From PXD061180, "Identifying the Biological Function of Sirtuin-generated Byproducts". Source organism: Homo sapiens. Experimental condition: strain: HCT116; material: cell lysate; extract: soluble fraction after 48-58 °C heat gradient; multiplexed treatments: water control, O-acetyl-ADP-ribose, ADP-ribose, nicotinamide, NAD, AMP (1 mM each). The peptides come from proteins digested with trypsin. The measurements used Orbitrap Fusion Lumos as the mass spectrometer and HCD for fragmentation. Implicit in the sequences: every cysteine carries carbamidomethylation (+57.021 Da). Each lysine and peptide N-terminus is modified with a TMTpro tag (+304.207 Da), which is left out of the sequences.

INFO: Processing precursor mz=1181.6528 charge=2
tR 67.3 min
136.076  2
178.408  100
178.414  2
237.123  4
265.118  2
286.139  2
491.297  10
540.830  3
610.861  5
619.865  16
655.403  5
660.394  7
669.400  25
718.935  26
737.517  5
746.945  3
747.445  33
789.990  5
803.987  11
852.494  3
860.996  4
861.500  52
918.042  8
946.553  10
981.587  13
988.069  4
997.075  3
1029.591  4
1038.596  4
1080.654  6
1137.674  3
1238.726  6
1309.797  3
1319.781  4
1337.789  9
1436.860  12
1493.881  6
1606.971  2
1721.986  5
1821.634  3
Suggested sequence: KEDVGTVVGIDLGTTYS (confident, 99%)
Error: -0.6 ppm | From protein: Endoplasmic reticulum chaperone BiP (HSPA5, P11021) | Protein positions: 24-40 | Organism: Homo sapiens | Termini: one end was not made by the enzyme | Order not shown by the fragments: E2-D3, T15-S17
Annotated peaks: b1 at 737.517; b3 at 981.587; b4 at 1080.654; b5 at 1137.674; b6 at 1238.726; b7 at 1337.789; b8 at 1436.860; b8^2+ at 718.935; b9 at 1493.881; b9^2+ at 747.445; b10 at 1606.971; b10^2+ at 803.987; b11 at 1721.986; b11^2+ at 861.500; b12^2+ at 918.042; b13^2+ at 946.553; b14^2+ at 997.075; b7-H2O at 1319.781; b11-H2O^2+ at 852.494; b14-H2O^2+ at 988.069; b15-H2O^2+ at 1038.596; a7 at 1309.797; TY-CO internal at 237.123; TY internal at 265.118; GID internal at 286.139; imm Y at 136.076